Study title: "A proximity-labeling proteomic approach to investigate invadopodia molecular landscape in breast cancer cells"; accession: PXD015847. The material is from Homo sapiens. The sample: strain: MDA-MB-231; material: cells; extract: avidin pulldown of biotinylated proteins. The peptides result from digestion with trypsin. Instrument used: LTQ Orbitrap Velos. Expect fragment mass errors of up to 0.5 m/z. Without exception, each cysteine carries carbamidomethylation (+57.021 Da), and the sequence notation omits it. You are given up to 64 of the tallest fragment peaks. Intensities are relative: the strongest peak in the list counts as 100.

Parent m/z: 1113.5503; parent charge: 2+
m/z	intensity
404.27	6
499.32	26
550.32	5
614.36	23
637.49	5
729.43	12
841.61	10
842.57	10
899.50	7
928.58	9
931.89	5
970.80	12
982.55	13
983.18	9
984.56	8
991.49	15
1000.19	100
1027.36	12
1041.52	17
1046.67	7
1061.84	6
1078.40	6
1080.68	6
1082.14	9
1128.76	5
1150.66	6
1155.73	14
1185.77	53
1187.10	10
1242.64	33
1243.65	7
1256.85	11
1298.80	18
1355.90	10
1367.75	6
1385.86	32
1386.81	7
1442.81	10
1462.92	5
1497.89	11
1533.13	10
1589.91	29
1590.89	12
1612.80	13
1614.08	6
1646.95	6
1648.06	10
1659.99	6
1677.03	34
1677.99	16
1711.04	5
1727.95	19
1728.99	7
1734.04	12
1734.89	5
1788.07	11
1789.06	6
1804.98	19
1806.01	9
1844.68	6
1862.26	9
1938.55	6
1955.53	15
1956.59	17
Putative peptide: none found
Precursor neutral mass: 2225.086 Da